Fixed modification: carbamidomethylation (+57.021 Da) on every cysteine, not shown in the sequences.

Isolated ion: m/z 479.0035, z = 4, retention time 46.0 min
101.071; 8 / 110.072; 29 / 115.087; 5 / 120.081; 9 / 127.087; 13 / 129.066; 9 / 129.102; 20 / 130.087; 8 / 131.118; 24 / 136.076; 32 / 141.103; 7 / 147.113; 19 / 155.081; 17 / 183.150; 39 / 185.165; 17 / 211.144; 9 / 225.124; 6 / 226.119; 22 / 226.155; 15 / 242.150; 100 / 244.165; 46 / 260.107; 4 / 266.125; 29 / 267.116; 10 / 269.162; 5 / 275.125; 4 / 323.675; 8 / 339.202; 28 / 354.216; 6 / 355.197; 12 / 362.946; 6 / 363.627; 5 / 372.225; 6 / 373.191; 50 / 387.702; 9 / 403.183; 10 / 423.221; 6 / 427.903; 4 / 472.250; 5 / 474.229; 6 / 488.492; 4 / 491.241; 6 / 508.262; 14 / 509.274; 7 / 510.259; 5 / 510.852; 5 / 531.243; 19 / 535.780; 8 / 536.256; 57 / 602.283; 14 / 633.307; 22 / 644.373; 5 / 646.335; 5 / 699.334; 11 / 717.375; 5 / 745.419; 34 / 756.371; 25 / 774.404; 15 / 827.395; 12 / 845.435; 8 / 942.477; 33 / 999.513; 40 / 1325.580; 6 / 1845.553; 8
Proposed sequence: LQMYPPLAGPAGAHHQPK
Match probability: 99%
Elemental formula: C87H133N25O22S
Precursor error: +3.7 ppm
Explained intensity: 75%
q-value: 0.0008
Protein match: Extracellular solute-binding protein (HMPREF9195_01649, A0AA87TEN7)
Position in protein: 318-335
Observed mass: 1911.985 Da
Assigned peaks: 242.150 is b2, 536.256 is b4, 373.191 is b3, 244.165 is y2, 999.513 is y10, 183.150 is int PL-CO, 942.477 is y9, 136.076 is immonium Y, 266.125 is int HQ, 110.072 is immonium H, 339.202 is int PLAG, 633.307 is b5, 226.119 is int QP, 129.102 is y1-H2O, 147.113 is y1, 155.081 is int GP, 774.404 is y7, 226.155 is y2-H2O, 508.262 is a4, 127.087 is int GP-CO, 355.197 is y3-NH3, 403.183 is int HHQ, 129.066 is int AG, 387.702 is y7^2+, 211.144 is int PL, 535.780 is y11^2+, 101.071 is immonium Q, 845.435 is y8, 323.675 is y5^2+, 130.087 is y1-NH3, 509.274 is y4, 423.221 is y8^2+, 225.124 is b2-NH3, 372.225 is y3, 354.216 is y3-H2O, 717.375 is y6, 646.335 is y5, 260.107 is int QM, 275.125 is int HH

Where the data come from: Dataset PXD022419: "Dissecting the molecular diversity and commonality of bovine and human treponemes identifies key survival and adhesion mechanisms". Experimental condition: material: cell pellet. The proteins were cleaved with trypsin. Acquisition was done on Q Exactive.